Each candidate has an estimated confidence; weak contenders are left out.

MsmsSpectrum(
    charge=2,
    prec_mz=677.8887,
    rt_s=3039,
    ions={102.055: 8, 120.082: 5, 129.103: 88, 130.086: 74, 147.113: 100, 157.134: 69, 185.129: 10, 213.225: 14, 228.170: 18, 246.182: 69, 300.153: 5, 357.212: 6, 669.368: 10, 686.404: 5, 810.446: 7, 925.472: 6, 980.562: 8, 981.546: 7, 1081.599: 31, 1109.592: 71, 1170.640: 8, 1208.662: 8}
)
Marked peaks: 147.113 -> y(1) +K; 246.182 -> y(2) +V; 686.404 -> y(6); 1170.640 -> y(10); 185.129 -> b(2) +AL; 300.153 -> b(3) +D; 669.368 -> b(6) +NVR; 980.562 -> b(9) +PTL; 1109.592 -> b(10) +E; 1208.662 -> b(11) +V; 129.103 -> y(1)-H2O; 130.086 -> y(1)-NH3; 228.170 -> y(2)-H2O; 357.212 -> y(3)-H2O; 157.134 -> a(2); 1081.599 -> a(10); 102.055 -> imm E
First choice: ALDNVRPTLEVK
How sure: near certain, 99%
Molecular formula: C59H103N17O19
Calculated monoisotopic mass: 1353.7616 Da
Share of listed intensity explained: 94%
Bonds covered: 6 of 11
From protein: Small ribosomal subunit protein uS7 (rpsG, A0A2K2XT58)
Location: 65-76
Measured neutral mass: 1353.763 Da
Order not fixed by the main ion series: A1-L2, N4-R6, P7-L9

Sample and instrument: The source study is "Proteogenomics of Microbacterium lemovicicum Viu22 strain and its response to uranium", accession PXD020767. Source organism: Microbacterium sp. LEw-1055. Protease for the digest: trypsin. Recorded on Q Exactive HF.